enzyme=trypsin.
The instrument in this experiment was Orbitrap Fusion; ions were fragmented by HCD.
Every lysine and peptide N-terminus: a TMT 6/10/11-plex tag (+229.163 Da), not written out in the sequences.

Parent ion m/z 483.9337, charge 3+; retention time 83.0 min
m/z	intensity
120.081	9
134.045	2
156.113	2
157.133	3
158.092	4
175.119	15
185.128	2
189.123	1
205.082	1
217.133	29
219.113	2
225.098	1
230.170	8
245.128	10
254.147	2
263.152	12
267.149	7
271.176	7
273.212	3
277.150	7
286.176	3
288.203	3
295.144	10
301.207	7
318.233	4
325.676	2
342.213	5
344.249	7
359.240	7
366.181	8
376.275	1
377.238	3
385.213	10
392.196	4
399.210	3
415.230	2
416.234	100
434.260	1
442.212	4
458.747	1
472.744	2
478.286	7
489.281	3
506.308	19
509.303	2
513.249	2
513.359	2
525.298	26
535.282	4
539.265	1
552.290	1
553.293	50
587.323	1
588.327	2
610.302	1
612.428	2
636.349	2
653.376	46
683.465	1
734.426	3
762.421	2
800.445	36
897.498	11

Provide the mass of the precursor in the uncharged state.
Neutral mass = 3 × (m/z − 1.00728) = 1448.779 Da.

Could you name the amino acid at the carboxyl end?
Arginine [R].

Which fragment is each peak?
175.12: y1, 288.20: y2, 359.24: y3, 506.31: y4, 653.38: y5, 800.45: y6, 897.50: y7, 301.21: b1, 416.23: b2, 553.29: b3, 277.15: b3^2+, 325.68: b4^2+, 399.21: b5^2+, 472.74: b6^2+, 158.09: y1-17, 271.18: y2-17, 342.21: y3-17, 489.28: y4-17, 636.35: y5-17, 535.28: b3-18, 273.21: a1, 525.30: a3, 157.13: int. AI-28, 185.13: int. AI, 217.13: int. PF-28, 219.11: int. FA, 245.13: int. PF, 267.15: int. FF-28, 295.14: int. FF, 366.18: int. FFA, 392.20: int. PFF, 442.21: int. FFF, 513.25: int. FFFA, 539.27: int. PFFF, 610.30: int. PFFFA, 120.08: imm. F, 230.17: tag ion

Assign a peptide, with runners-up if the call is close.
ADHPFFFAIR [0.99]

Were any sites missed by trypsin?
Zero missed sites.

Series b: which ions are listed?
b1, b2, b3, b4, b5 and b6.

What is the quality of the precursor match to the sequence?
The calculated value is m/z 483.9329, and the resulting error is +1.7 ppm.